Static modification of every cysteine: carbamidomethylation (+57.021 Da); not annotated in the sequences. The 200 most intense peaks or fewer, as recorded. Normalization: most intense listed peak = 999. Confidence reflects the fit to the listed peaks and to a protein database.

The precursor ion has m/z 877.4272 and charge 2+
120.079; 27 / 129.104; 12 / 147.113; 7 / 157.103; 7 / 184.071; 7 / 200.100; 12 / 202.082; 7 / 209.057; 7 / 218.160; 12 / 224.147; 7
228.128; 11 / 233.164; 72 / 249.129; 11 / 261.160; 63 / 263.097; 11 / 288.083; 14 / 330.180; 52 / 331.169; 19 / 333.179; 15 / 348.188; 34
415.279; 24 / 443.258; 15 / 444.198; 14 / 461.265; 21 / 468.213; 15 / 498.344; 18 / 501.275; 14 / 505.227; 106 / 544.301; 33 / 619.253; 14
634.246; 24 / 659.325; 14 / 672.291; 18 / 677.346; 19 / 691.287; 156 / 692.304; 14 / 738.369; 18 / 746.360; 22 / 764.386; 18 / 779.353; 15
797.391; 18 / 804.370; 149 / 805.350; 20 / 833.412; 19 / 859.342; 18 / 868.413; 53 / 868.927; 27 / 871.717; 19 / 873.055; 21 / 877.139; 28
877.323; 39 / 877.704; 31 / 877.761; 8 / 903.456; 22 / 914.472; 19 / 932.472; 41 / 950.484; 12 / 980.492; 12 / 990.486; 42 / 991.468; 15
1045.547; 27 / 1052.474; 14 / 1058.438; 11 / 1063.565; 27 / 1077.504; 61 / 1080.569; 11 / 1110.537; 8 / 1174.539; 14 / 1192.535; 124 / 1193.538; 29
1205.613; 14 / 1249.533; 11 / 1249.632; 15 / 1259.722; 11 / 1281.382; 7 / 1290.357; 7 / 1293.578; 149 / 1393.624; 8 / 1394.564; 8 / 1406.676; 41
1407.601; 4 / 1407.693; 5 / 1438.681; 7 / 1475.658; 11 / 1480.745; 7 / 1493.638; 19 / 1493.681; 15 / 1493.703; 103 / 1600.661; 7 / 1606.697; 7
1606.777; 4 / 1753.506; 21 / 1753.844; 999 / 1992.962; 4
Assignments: prec+ (1753.844), y7+ (691.287), y8+ (804.370), y13+ (1293.578), y12+ (1192.535), y5+ (505.227), y15+ (1493.703), a2+ (233.164), b2+ (261.160), y11+ (1077.504), prec-H2O++ (868.413), b3-H2O+ (330.180), y10+ (990.486), b9-H2O+ (932.472), y14+ (1406.676), b3+ (348.188), y12+ isotope (1193.538), prec-NH3++ (868.927), F immonium (120.079), b10-H2O+ (1045.547), b10+ (1063.565), y9+ (903.456), b7-H2O+ (746.360), b6+ (677.346), b8-H2O+ (833.412), b7+ (764.386), y3+ (333.179), b4-H2O+ (443.258), b12+ (1249.632), internal GDD (288.083), y12-H2O+ (1174.539), y1-H2O+ (129.104), b9+ (950.484), y15-H2O+ (1475.658), y1+ (147.113), y16+ (1606.777)
Peptide matches:
1. FLSLTDSSVLGEGDDAK	confident
Modified residues: none
Elemental formula: C75H120N18O30
Calculated monoisotopic mass: 1752.8418 Da
Explained intensity: 76%
Bond coverage: 13 of 16
Measured neutral mass: 1752.840 Da
Residues whose order the peaks leave open: G11-E12, G13-D14, D15-A16

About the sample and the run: Sample details: organism: Physcomitrella patens. The proteins underwent trypsin digestion. Which instrument? TripleTOF 5600.